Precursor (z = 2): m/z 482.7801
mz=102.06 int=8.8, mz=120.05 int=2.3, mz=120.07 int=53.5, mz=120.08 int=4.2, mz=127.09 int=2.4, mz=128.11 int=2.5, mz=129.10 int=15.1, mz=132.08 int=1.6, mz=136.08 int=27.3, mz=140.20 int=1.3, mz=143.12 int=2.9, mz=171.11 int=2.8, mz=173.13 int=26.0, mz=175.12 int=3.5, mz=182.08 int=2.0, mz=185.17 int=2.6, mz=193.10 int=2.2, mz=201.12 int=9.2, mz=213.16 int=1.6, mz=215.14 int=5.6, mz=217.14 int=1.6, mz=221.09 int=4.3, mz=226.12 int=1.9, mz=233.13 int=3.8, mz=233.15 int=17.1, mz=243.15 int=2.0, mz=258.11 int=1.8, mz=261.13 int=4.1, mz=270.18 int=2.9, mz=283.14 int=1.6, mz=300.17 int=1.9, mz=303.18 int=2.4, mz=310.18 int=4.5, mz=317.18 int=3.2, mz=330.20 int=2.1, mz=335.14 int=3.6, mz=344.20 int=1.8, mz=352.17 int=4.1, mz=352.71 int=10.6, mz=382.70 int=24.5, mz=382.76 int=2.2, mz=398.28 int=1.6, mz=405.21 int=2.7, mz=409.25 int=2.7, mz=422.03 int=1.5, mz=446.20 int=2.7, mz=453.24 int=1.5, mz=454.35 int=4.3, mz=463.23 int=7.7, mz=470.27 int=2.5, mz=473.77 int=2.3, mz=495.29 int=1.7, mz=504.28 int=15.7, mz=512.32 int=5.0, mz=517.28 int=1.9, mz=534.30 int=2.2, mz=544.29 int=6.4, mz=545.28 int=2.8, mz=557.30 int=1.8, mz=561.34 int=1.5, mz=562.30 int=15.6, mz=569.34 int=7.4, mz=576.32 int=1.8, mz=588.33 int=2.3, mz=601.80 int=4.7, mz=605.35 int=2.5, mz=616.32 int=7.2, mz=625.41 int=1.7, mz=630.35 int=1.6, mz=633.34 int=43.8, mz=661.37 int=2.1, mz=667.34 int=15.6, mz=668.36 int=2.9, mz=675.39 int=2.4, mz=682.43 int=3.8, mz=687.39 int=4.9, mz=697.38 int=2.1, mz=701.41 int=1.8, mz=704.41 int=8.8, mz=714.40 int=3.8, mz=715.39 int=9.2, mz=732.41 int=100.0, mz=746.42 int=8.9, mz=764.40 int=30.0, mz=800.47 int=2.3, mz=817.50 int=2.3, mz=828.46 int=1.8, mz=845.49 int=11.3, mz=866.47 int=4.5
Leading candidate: YGNKVAVIT
How sure: 99%
Mods: none
Formula: C44H73N11O13
Calculated monoisotopic mass: 963.5389 Da
Mass error: +7.0 ppm
Matched intensity: 55%
Order not fixed by the main ion series: Y1-G2
Fragment ions: {"y1-H2O": 102.06, "y1": 120.07, "Imm-Y": 136.08, "int. VA-CO": 143.12, "int. VA": 171.11, "int. VI-CO": 185.17, "a2": 193.10, "int. VI": 213.16, "y2-H2O": 215.14, "b2": 221.09, "y2": 233.15, "int. NK": 243.15, "int. VAV": 270.18, "int. GNK": 300.17, "b6^2": 317.18, "b3": 335.14, "int. KVAV": 398.28, "b4-NH3": 446.20, "b4": 463.23, "p-H2O^2": 473.77, "b5-H2O": 544.29, "b5": 562.30, "a6": 605.35, "b6": 633.34, "a7": 704.41, "b7-H2O": 714.40, "b7-NH3": 715.39, "b7": 732.41, "a8": 817.50, "b8-NH3": 828.46, "b8": 845.49}

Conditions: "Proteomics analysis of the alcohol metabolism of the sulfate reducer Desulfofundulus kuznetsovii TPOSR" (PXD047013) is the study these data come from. In terms of species, the sample is from Desulfofundulus sp. TPOSR. Sample details: strain: TPOSR (DSM 110707); genome: GCF_011393055.1; material: cells; treatment: methanol (20 mM) as electron donor; time: mid-exponential phase. Protease used: trypsin. Instrument: Orbitrap Exploris 480; fragmentation: HCD.